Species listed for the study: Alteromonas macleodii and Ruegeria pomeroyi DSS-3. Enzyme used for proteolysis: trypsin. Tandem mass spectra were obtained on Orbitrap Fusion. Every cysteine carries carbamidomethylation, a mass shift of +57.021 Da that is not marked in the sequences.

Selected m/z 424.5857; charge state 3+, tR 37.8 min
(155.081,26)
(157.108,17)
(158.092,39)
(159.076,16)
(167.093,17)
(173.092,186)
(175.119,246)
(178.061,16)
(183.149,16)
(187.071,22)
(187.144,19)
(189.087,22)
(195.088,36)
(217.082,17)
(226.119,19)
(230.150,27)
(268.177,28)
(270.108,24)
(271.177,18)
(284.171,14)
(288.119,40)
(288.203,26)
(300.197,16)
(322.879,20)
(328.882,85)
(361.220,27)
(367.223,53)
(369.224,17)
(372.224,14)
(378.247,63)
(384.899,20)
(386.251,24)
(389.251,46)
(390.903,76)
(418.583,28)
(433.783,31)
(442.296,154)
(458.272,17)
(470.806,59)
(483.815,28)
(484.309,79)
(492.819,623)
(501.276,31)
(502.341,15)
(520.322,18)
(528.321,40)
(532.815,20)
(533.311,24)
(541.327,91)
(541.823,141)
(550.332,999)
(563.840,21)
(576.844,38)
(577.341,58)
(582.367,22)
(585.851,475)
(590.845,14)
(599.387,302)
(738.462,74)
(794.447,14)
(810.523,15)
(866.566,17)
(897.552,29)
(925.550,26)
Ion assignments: 155.08 [b2-H2O], 157.11 [y1-H2O], 158.09 [y1-NH3], 159.08 [internal AD-CO], 173.09 [b2], 175.12 [y1], 187.07 [internal AD], 189.09 [internal DT-CO], 217.08 [internal DT], 230.15 [internal TK], 270.11 [b3-H2O], 271.18 [y2-NH3], 288.12 [b3], 288.20 [y2], 300.20 [y5^2], 328.88 [y8^3], 367.22 [y9^3], 372.22 [y3-NH3], 378.25 [y6^2], 386.25 [internal TKR], 389.25 [y3], 390.90 [y10^3], 418.58 [prec-H2O^3], 433.78 [y7-NH3^2], 442.30 [y7^2], 483.82 [y8-H2O^2], 484.31 [y8-NH3^2], 492.82 [y8^2], 501.28 [internal DTKR], 541.33 [y9-H2O^2], 541.82 [y9-NH3^2], 550.33 [y9^2], 576.84 [y10-H2O^2], 577.34 [y10-NH3^2], 585.85 [y10^2], 599.39 [y5], 738.46 [y6-NH3]
Candidate sequences:
* TADTKRPLTLR	very high, 99%
Theoretical neutral mass: 1270.7357 Da
Matched intensity: 88%
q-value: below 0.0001
From protein: Transcriptional regulator, LacI family (SPO3684, Q5LM80)
Position in protein: 2-12
Precursor neutral mass: 1270.735 Da